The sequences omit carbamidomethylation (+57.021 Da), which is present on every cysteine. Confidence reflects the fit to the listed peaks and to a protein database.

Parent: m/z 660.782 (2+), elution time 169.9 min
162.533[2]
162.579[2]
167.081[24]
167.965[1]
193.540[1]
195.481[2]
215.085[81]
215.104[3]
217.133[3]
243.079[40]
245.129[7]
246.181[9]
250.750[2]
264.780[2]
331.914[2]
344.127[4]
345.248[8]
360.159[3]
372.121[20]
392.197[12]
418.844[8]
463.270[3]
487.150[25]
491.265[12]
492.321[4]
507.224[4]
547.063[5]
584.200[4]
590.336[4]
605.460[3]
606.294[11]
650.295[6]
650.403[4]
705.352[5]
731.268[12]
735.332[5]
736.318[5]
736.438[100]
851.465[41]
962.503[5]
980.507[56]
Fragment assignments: 246.181 y2 +VK, 345.248 y3 +V, 492.321 y4 +F, 736.438 y6 +PF, 851.465 y7 +D, 980.507 y8 +E, 962.503 y8-H2O, 243.079 b2-H3PO4, 372.121 b3-H3PO4, 487.150 b4-H3PO4, 584.200 b5-H3PO4, 731.268 b6-H3PO4, 217.133 internal PF-CO, 245.129 internal PF, 392.197 internal PFF, 491.265 internal PFFV, 507.224 internal DPFF, 590.336 internal PFFVV
Candidates:
#1 [+42.0106]-S[+79.9663]MEDPFFVVK - 99%
Modified residues: acetylation on the N-terminus and phosphorylation on S1
Calculated mass: 1319.5509 Da
Share of listed intensity explained: 67%
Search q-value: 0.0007
Measured neutral mass: 1319.549 Da
Order not fixed by the main ion series: S1-M2, P5-F6, V9-K10

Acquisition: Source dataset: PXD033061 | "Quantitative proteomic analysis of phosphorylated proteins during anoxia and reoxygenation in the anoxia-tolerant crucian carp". Biological source: Carassius carassius. Experimental condition: material: brain; extract: phosphopeptides (TiO2 enrichment). Protein cleavage by trypsin. The mass spectrometer was Q Exactive.